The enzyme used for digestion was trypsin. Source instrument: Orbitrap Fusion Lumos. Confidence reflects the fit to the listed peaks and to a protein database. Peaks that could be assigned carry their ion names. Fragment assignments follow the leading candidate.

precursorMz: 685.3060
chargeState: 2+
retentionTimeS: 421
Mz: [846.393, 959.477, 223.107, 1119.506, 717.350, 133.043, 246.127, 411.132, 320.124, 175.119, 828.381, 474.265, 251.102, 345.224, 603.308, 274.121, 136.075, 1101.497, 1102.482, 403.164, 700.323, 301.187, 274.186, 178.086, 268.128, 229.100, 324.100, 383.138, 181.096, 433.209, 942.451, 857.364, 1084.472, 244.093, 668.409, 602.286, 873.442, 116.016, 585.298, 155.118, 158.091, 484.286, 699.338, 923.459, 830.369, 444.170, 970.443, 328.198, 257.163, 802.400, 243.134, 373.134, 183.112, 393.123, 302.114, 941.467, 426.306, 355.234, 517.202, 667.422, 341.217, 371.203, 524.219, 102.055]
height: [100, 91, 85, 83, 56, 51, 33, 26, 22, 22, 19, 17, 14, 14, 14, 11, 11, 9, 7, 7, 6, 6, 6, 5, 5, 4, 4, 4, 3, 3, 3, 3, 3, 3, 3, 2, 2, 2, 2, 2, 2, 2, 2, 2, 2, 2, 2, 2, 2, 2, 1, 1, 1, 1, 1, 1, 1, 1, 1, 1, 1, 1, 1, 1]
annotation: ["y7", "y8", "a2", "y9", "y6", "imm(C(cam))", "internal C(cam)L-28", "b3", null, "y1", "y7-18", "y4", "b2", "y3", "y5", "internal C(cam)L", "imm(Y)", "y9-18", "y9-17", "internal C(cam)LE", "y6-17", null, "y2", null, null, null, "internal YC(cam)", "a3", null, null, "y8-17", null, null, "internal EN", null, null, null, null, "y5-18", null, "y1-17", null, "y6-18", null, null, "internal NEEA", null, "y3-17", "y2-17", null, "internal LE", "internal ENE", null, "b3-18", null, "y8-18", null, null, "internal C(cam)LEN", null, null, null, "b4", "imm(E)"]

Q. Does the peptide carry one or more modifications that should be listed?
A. Yes - carbamidomethylation on C3.

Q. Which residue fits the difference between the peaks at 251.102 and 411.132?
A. The separation is 160.030, consistent with cysteine (C) with carbamidomethylation at residue mass 160.031.

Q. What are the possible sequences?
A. SYC(cam)LENEEAVR
P(correct): 99%

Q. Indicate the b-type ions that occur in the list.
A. b2, b3 and b4.